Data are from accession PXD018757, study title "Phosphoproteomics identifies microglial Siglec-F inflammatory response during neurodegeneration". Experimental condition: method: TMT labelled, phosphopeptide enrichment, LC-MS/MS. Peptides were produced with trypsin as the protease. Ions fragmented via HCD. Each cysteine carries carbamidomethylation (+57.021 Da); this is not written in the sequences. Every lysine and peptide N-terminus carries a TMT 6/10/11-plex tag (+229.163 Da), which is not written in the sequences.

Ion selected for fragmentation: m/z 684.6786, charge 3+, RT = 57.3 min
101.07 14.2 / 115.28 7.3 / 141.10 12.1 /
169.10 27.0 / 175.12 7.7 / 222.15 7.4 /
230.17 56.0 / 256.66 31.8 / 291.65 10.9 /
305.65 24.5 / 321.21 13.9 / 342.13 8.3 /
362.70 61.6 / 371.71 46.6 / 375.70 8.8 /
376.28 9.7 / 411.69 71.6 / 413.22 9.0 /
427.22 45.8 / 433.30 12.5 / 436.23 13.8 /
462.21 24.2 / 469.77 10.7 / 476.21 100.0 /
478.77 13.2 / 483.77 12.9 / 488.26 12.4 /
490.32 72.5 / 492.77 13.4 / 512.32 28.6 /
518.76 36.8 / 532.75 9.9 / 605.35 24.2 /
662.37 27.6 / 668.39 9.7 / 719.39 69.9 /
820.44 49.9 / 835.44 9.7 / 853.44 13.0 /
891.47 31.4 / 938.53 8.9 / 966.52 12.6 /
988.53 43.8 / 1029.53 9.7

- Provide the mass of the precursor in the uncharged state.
  2051.014 Da. Working: subtract the proton mass 1.00728 from the m/z, then multiply by 3.

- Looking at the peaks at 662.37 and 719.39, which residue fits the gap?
  For a gap of 57.02, the match is glycine (G), with residue mass 57.02.

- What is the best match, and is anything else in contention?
  GRS[+79.9663]PDELPATGGDGGK [0.99]

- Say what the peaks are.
  141.10 int(PA-CO), 169.10 int(PA), 222.15 b2^2, 230.17 whole tag, 256.66 b3-H3PO4^2, 305.65 b3^2, 342.13 int(PDE), 362.70 b5-H3PO4^2, 376.28 y1, 411.69 b5^2, 427.22 b6-H3PO4^2, 433.30 y2, 476.21 b6^2, 483.77 b7-H3PO4^2, 490.32 y3, 512.32 b3-H3PO4, 532.75 b7^2, 605.35 y4, 662.37 y5, 719.39 y6, 820.44 y7, 853.44 b6-H3PO4, 891.47 y8, 966.52 b7-H3PO4, 988.53 y9

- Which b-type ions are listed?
  b2, b3, b5, b6 and b7.

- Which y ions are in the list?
  y1, y2, y3, y4, y5, y6, y7, y8 and y9.